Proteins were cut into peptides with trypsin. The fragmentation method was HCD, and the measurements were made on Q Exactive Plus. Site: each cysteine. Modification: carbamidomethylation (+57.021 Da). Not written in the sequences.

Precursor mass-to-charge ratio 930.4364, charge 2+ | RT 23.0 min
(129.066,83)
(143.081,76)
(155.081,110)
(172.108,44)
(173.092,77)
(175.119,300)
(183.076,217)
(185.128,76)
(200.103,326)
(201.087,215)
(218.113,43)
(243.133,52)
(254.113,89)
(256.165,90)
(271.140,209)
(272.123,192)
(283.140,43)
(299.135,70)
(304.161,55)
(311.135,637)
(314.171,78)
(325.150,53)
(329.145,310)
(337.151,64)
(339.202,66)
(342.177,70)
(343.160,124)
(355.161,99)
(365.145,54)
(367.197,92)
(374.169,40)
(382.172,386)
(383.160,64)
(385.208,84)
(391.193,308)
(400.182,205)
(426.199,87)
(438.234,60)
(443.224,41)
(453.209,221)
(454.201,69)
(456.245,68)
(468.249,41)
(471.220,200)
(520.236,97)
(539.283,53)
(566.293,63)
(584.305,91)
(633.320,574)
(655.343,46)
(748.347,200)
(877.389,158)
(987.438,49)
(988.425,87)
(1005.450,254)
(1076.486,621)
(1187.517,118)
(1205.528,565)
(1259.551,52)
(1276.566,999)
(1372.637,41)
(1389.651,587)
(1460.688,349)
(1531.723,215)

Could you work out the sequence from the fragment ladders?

Precursor record: m/z 930.4364 | charge 2+ | neutral mass 1858.858 Da.

Take water plus a proton (19.018) as the start and read the y series from the C-terminus:
y1 175.119: +156.101 = R
y2 304.161: +129.042 = E
y3 391.193: +87.032 = S
y4 520.236: +129.043 = E
y5 633.320: +113.084 = L/I
y6 748.347: +115.027 = D
y7 877.389: +129.042 = E
y8 1005.450: +128.061 = Q
y9 1076.486: +71.036 = A
y10 1205.528: +129.042 = E
y11 1276.566: +71.038 = A
y12 1389.651: +113.085 = L/I
y13 1460.688: +71.037 = A
y14 1531.723: +71.035 = A
Final y -> MH+: 328.14 = residues left unassigned

Reading the b ions from the N-terminus, with a proton (1.007) as the start:
b2 201.087: +200.080 = possibly A + E
b3 329.145: +128.058 = Q
b4 400.182: +71.037 = A
b5 471.220: +71.038 = A
b6 584.305: +113.085 = L/I
b7 655.343: +71.038 = A

That gives <200.080>QAALAEAQEDLESER; these steps do not settle the rest. L = Leu or Ile.

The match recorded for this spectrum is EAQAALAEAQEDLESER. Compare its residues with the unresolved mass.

- EA: calculated 200.080, observed 200.080
Its calculated mass is 1858.854 Da, and the precursor gives 1858.858.

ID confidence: 99%
Peaks accounted for:
ion	m/z
y1	175.12
y2	304.16
y3	391.19
y4	520.24
y5	633.32
y6	748.35
y7	877.39
y8	1005.45
y9	1076.49
y10	1205.53
y11	1276.57
y12	1389.65
y13	1460.69
y14	1531.72
b2	201.09
b3	329.15
b4	400.18
b5	471.22
b6	584.31
b7	655.34
y3-NH3	374.17
y8-H2O	987.44
y8-NH3	988.43
y10-H2O	1187.52
b2-H2O	183.08
b3-H2O	311.14
b4-H2O	382.17
b4-NH3	383.16
b5-H2O	453.21
b6-H2O	566.29
a2	173.09
a5	443.22
internal AA	143.08
internal AQ-CO	172.11
internal AL	185.13
internal AQ	200.10
internal LE	243.13
internal AEA-H2O	254.11
internal AAL	256.17
internal AQA	271.14
internal AEA	272.12
internal LAE	314.17
internal AQAA	342.18
internal ALAE	385.21